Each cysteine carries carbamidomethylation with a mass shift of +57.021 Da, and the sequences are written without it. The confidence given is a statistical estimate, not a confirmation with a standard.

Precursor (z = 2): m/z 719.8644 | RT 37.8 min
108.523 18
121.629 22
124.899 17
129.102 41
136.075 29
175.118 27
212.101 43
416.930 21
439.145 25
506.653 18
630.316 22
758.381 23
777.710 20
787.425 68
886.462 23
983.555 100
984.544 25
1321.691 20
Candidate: NPDEPVPTVEVSR 0.90
PTMs: none
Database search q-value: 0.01
Source protein: Ribophorin II C-terminal domain-containing protein (ASPBRDRAFT_44099, A0A1L9UHW2)
Position in protein: 158-170
Organism: Aspergillus brasiliensis
Measured neutral mass: 1437.714 Da
Identified fragments: {"y1": 175.118, "b2": 212.101, "b4-NH3": 439.145, "y7": 787.425, "y9": 983.555}

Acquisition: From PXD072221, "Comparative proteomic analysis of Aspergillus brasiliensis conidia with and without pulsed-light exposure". Taxon: Aspergillus brasiliensis CBS 101740. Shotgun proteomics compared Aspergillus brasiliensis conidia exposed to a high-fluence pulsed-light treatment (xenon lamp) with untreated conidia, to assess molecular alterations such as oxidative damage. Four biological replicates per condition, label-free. Experimental condition: strain: CBS 101740; material: conidia; treatment: pulsed light; dose: 1.24 J/cm2. Peptides were produced with trypsin as the protease. Source instrument: Q Exactive HF.